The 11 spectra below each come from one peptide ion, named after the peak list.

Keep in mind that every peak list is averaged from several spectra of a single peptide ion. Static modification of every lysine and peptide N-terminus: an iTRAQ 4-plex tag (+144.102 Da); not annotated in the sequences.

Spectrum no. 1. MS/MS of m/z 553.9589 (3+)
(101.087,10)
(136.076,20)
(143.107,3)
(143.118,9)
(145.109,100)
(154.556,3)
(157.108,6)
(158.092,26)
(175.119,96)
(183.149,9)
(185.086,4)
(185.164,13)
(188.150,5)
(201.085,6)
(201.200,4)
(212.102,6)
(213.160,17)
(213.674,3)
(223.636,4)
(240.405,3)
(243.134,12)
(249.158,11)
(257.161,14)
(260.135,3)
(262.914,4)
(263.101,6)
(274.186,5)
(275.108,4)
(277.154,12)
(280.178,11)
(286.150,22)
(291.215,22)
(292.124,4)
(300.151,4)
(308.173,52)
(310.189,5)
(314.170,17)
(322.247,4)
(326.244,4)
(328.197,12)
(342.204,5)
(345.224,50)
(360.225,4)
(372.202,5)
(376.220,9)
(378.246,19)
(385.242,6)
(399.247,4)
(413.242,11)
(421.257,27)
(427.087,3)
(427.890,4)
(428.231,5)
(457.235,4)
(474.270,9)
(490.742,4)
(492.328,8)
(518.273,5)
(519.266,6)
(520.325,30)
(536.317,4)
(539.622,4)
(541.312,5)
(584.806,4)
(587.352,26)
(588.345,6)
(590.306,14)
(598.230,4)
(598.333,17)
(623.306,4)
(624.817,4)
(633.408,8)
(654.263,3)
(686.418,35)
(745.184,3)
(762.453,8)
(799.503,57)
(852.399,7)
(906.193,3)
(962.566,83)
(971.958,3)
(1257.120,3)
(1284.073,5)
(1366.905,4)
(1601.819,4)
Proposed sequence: YPGGAFDPLGYSK
Certainty: high, 99%
PTMs: only the fixed ones | Share of listed intensity explained: 25%
Peaks accounted for: 291.22 is y1, 378.25 is y2, 541.31 is y3, 598.33 is y4, 308.17 is b1, 519.27 is b4, 590.31 is b5, 852.40 is b7, 274.19 is y1-NH3, 280.18 is a1, 136.08 is immonium Y, 145.11 is tag ion

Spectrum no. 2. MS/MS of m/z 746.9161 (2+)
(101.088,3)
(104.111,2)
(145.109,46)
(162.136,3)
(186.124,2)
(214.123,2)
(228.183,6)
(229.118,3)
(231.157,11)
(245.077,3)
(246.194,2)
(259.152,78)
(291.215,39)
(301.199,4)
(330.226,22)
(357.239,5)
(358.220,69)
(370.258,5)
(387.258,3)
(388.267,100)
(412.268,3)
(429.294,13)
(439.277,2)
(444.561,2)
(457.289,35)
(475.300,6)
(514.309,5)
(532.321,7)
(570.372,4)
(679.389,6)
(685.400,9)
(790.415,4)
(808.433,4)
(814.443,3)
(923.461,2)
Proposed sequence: NVVLDEFGSPK
Certainty: high, 99%
PTMs: only the fixed ones | Share of listed intensity explained: 93%
Peaks accounted for: 291.22 is y1, 388.27 is y2, 475.30 is y3, 532.32 is y4, 679.39 is y5, 808.43 is y6, 923.46 is y7, 259.15 is b1, 358.22 is b2, 457.29 is b3, 570.37 is b4, 685.40 is b5, 814.44 is b6, 370.26 is y2-H2O, 514.31 is y4-H2O, 790.42 is y6-H2O, 439.28 is b3-H2O, 231.16 is a1, 330.23 is a2, 429.29 is a3, 229.12 is internal-LD, 245.08 is internal-DE, 145.11 is tag ion

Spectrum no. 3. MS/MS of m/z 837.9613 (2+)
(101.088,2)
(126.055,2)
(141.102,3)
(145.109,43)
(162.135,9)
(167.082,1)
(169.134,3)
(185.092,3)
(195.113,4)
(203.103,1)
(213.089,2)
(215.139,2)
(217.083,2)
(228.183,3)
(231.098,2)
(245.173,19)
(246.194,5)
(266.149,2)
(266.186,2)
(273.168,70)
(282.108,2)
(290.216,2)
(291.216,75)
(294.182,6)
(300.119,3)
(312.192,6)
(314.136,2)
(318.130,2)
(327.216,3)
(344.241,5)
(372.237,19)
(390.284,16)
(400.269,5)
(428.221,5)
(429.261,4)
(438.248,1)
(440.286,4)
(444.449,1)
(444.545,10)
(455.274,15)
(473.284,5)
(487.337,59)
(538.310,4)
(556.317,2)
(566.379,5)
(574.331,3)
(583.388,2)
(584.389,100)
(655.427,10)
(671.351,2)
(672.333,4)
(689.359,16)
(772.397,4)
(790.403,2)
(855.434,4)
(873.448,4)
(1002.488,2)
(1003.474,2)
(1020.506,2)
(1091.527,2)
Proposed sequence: QVTTDTTEAPPVK
Certainty: high, 99%
PTMs: only the fixed ones | Share of listed intensity explained: 85%
Peaks accounted for: 291.22 is y1, 390.28 is y2, 487.34 is y3, 584.39 is y4, 655.43 is y5, 273.17 is b1, 372.24 is b2, 473.28 is b3, 574.33 is b4, 689.36 is b5, 790.40 is b6, 1020.51 is b8, 1091.53 is b9, 566.38 is y4-H2O, 455.27 is b3-H2O, 556.32 is b4-H2O, 671.35 is b5-H2O, 672.33 is b5-NH3, 772.40 is b6-H2O, 873.45 is b7-H2O, 1002.49 is b8-H2O, 1003.47 is b8-NH3, 245.17 is a1, 344.24 is a2, 185.09 is internal-TT-H2O, 195.11 is internal-PP, 203.10 is internal-TT, 213.09 is internal-TE-H2O, 217.08 is internal-TD, 231.10 is internal-TE, 266.15 is internal-APP, 294.18 is internal-PPV, 300.12 is internal-TTD-H2O, 318.13 is internal-TTD, 145.11 is tag ion

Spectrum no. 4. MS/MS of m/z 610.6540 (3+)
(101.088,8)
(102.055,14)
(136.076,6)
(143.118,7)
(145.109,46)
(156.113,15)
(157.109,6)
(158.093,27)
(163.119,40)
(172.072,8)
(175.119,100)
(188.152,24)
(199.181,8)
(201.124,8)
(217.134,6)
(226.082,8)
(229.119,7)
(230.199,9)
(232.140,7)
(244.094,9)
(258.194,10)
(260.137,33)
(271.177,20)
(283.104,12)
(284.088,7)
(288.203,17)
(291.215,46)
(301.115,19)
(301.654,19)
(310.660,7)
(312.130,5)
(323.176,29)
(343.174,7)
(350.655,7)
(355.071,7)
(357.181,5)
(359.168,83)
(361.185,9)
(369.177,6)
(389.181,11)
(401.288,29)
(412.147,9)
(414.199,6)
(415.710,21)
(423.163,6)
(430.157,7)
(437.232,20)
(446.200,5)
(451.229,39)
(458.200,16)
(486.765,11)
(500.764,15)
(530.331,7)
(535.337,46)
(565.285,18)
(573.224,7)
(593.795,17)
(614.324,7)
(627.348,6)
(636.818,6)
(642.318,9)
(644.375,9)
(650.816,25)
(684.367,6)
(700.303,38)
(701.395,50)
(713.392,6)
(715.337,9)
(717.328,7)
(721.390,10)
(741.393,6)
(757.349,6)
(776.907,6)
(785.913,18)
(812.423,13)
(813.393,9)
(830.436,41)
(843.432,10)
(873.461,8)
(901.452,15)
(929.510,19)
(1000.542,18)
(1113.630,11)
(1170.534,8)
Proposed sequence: N[Deamidated]EGRDLAVEGNEIIR
Certainty: high, 99%
PTMs: deamidation on N1 | Share of listed intensity explained: 66%
Peaks accounted for: 175.12 is y1, 288.20 is y2, 401.29 is y3, 530.33 is y4, 644.38 is y5, 701.40 is y6, 929.51 is y8, 1113.63 is y10, 721.39 is y13++, 785.91 is y14++, 260.14 is b1, 389.18 is b2, 446.20 is b3, 301.65 is b4++, 717.33 is b5, 359.17 is b5++, 415.71 is b6++, 901.45 is b7, 451.23 is b7++, 500.76 is b8++, 565.29 is b9++, 593.80 is b10++, 650.82 is b11++, 715.34 is b12++, 157.11 is y1-H2O, 158.09 is y1-NH3, 271.18 is y2-NH3, 627.35 is y5-NH3, 684.37 is y6-NH3, 776.91 is y14-H2O++, 700.30 is b5-NH3, 350.66 is b5-NH3++, 813.39 is b6-NH3, 232.14 is a1, 361.19 is a2, 873.46 is a7, 172.07 is internal-GN, 201.12 is internal-DL-CO, 226.08 is internal-NE-H2O, 229.12 is internal-DL, 244.09 is internal-NE, 283.10 is internal-EGN-H2O, 301.12 is internal-EGN, 343.17 is internal-EGR, 357.18 is internal-NEI, 414.20 is internal-GNEI, 430.16 is internal-EGNE, 458.20 is internal-EGRD, 102.06 is immonium E, 145.11 is tag ion

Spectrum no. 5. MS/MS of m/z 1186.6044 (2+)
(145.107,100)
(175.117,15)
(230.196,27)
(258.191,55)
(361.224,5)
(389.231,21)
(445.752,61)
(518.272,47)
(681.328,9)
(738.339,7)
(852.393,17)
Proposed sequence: LMEYGNMLVMEQENVKR
Certainty: fairly high, 90%
PTMs: only the fixed ones | Share of listed intensity explained: 80%
Peaks accounted for: 175.12 is y1, 258.19 is b1, 389.23 is b2, 518.27 is b3, 681.33 is b4, 852.39 is b6, 230.20 is a1, 145.11 is tag ion

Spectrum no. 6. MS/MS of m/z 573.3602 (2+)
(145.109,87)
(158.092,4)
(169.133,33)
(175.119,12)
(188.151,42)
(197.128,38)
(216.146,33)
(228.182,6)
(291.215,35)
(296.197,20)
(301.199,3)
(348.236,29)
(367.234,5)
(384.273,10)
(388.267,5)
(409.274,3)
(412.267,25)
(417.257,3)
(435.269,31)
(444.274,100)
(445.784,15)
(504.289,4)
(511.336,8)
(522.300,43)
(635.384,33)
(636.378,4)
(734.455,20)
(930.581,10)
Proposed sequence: APVVLSSGK
Certainty: high, 99%
PTMs: only the fixed ones | Share of listed intensity explained: 77%
Peaks accounted for: 291.22 is y1, 348.24 is y2, 435.27 is y3, 522.30 is y4, 635.38 is y5, 734.46 is y6, 930.58 is y8, 216.15 is b1, 412.27 is b3, 511.34 is b4, 417.26 is y3-H2O, 504.29 is y4-H2O, 188.15 is a1, 384.27 is a3, 169.13 is internal-PV-CO, 197.13 is internal-PV, 296.20 is internal-PVV, 409.27 is internal-PVVL, 145.11 is tag ion, 636.38 is y5 isotope

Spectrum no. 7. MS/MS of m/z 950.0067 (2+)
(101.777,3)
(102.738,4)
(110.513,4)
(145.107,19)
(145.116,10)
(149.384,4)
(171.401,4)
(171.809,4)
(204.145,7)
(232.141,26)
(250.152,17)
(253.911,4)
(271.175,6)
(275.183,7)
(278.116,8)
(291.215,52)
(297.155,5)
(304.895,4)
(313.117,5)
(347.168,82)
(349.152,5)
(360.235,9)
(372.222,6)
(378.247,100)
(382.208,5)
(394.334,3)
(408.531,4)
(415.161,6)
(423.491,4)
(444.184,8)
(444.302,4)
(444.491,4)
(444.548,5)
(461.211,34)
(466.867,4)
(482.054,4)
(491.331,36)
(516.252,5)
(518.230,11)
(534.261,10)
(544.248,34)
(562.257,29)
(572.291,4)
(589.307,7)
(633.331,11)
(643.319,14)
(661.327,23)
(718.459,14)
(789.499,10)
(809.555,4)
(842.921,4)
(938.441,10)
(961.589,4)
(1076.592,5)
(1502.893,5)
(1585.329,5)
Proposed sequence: SN[Deamidated]NTVYNATAGGIISK
Certainty: fairly high, 95%
Lower-ranked matches: SNN[Deamidated]TVYNATAGGIISK (very low, 5%)
The site of the modification is ambiguous.
PTMs: deamidation on N2 | Share of listed intensity explained: 75%
Peaks accounted for (first sequence): 291.22 is y1, 378.25 is y2, 491.33 is y3, 718.46 is y6, 789.50 is y7, 961.59 is y9, 232.14 is b1, 347.17 is b2, 461.21 is b3, 562.26 is b4, 661.33 is b5, 938.44 is b7, 360.24 is y2-H2O, 444.18 is b3-NH3, 544.25 is b4-H2O, 643.32 is b5-H2O, 204.15 is a1, 534.26 is a4, 633.33 is a5, 278.12 is internal-YN, 349.15 is internal-YNA, 145.11 is tag ion

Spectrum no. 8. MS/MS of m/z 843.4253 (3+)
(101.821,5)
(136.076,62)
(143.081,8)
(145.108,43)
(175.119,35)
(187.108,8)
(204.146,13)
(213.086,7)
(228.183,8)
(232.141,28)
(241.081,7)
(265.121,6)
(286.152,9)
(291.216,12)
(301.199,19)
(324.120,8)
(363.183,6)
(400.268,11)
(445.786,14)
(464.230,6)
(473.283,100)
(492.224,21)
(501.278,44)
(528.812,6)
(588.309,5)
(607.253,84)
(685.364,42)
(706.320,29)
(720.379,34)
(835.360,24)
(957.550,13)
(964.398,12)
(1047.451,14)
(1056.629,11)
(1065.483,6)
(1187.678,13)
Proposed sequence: SMEDVEETYIMVKPDGIQR
Certainty: high, 99%
PTMs: only the fixed ones | Share of listed intensity explained: 76%
Peaks accounted for: 175.12 is y1, 473.28 is y4, 588.31 is y5, 685.36 is y6, 957.55 is y7, 1056.63 is y8, 528.81 is y8++, 1187.68 is y9, 232.14 is b1, 363.18 is b2, 492.22 is b3, 607.25 is b4, 706.32 is b5, 835.36 is b6, 964.40 is b7, 286.15 is y2-NH3, 1047.45 is b8-H2O, 204.15 is a1, 464.23 is a3, 213.09 is internal-PD, 265.12 is internal-TY, 136.08 is immonium Y, 145.11 is tag ion

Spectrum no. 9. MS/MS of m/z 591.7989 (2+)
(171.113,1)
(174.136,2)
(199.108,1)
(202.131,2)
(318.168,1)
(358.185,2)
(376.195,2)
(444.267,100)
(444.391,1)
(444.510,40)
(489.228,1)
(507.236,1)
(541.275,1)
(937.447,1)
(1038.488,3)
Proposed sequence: GSSMTTRPTT
Certainty: fairly high, 90%
PTMs: only the fixed ones | Share of listed intensity explained: 7%
Peaks accounted for: 318.17 is y3, 202.13 is b1, 376.20 is b3, 507.24 is b4, 358.19 is b3-H2O, 489.23 is b4-H2O, 174.14 is a1

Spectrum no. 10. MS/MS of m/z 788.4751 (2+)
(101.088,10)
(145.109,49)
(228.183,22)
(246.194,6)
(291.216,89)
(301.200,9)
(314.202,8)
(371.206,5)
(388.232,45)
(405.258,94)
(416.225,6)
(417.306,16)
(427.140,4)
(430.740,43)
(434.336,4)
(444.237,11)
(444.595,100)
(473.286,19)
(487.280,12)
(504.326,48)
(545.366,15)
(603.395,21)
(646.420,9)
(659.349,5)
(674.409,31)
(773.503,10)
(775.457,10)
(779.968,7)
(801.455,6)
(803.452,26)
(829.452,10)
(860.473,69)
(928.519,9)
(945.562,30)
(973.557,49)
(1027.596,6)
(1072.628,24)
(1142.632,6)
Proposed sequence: KQEEGIVVNK
Certainty: high, 99%
PTMs: only the fixed ones | Share of listed intensity explained: 74%
Peaks accounted for: 291.22 is y1, 405.26 is y2, 504.33 is y3, 603.40 is y4, 773.50 is y6, 417.31 is b1, 545.37 is b2, 674.41 is b3, 803.45 is b4, 860.47 is b5, 430.74 is b5++, 973.56 is b6, 487.28 is b6++, 1072.63 is b7, 388.23 is y2-NH3, 646.42 is a3, 775.46 is a4, 945.56 is a6, 779.97 is parent-NH3++, 145.11 is tag ion

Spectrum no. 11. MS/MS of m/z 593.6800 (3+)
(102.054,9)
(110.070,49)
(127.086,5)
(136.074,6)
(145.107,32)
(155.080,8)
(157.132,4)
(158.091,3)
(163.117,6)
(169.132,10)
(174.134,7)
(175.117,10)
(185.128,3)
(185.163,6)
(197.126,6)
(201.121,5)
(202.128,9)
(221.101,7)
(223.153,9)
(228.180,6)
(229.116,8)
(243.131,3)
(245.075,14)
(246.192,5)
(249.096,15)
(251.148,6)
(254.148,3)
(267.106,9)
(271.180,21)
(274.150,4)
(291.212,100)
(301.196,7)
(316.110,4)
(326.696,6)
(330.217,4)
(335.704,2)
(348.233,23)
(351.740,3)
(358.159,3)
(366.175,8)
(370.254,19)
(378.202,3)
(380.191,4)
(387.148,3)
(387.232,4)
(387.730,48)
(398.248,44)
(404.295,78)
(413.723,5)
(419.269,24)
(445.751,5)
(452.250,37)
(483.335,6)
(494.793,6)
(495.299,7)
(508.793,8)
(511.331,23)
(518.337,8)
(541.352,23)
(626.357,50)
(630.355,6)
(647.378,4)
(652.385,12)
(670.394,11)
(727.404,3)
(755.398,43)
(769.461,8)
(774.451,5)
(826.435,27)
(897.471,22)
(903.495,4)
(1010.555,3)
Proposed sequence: GPVIDEAALVEHLK
Certainty: high, 99%
PTMs: only the fixed ones | Share of listed intensity explained: 72%
Peaks accounted for: 291.21 is y1, 404.30 is y2, 541.35 is y3, 271.18 is y3++, 670.39 is y4, 335.70 is y4++, 769.46 is y5, 202.13 is b1, 398.25 is b3, 511.33 is b4, 626.36 is b5, 755.40 is b6, 826.44 is b7, 897.47 is b8, 1010.56 is b9, 652.39 is y4-H2O, 326.70 is y4-H2O++, 174.13 is a1, 370.25 is a3, 483.34 is a4, 727.40 is a6, 157.13 is internal-AL-CO, 169.13 is internal-PV-CO, 185.13 is internal-AL, 197.13 is internal-PV, 201.12 is internal-ID-CO, 223.15 is internal-HL-CO, 229.12 is internal-ID, 245.08 is internal-DE, 249.10 is internal-EH-H2O, 251.15 is internal-HL, 267.11 is internal-EH, 316.11 is internal-DEA, 358.16 is internal-IDE, 366.18 is internal-VEH, 380.19 is internal-EHL, 387.15 is internal-DEAA, 102.05 is immonium E, 110.07 is immonium H, 145.11 is tag ion

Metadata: Sample species: Arabidopsis thaliana. Acquired with HCD fragmentation.